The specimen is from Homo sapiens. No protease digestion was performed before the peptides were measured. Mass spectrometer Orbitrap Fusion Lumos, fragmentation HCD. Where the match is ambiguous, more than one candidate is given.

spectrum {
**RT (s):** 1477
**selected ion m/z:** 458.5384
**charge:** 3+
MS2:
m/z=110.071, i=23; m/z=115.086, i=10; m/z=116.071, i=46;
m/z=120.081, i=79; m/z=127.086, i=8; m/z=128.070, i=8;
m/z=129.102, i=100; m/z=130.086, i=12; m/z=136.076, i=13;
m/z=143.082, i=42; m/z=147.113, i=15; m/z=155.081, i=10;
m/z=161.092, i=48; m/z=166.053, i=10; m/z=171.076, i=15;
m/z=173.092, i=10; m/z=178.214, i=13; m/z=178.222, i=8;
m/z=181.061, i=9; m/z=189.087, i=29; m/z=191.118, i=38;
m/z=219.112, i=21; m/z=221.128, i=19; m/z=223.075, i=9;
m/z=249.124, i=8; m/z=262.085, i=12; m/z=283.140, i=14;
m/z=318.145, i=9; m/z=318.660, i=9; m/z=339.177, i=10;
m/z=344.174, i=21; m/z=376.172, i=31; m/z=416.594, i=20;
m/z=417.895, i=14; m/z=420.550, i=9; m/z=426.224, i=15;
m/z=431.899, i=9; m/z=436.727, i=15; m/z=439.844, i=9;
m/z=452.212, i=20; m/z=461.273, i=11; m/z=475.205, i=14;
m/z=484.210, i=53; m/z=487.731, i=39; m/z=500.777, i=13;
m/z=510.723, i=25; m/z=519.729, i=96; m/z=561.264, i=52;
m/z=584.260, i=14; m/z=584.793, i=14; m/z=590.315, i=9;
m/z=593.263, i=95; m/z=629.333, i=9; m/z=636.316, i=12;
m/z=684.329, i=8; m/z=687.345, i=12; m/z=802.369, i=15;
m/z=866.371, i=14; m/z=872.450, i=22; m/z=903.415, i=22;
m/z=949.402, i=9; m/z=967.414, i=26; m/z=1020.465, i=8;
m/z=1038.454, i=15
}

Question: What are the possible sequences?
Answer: STFATDDRKEGM[+15.9949] - secure

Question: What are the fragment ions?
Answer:
120.081	immonium F
155.081	internal AT-H2O
161.092	a2
166.053	y1
171.076	b2-H2O
173.092	internal AT
189.087	b2
191.118	internal FA-CO
219.112	internal FA
221.128	internal TF-CO
223.075	y2
249.124	internal TF
318.145	b3-H2O
318.660	y5^2
344.174	y6-CH4SO^2
376.172	y6^2
452.212	y8-CH4SO^2
475.205	y8-H2O^2
484.210	y8^2
487.731	y9-CH4SO^2
510.723	y9-H2O^2
519.729	y9^2
561.264	y10-CH4SO^2
584.260	y10-H2O^2
593.263	y10^2
636.316	y5
687.345	y6-CH4SO
802.369	y7-CH4SO
866.371	y7
903.415	y8-CH4SO
949.402	y8-H2O
967.414	y8
1038.454	y9

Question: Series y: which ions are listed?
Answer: y1, y2, y5, y6, y7, y8, y9 and y10.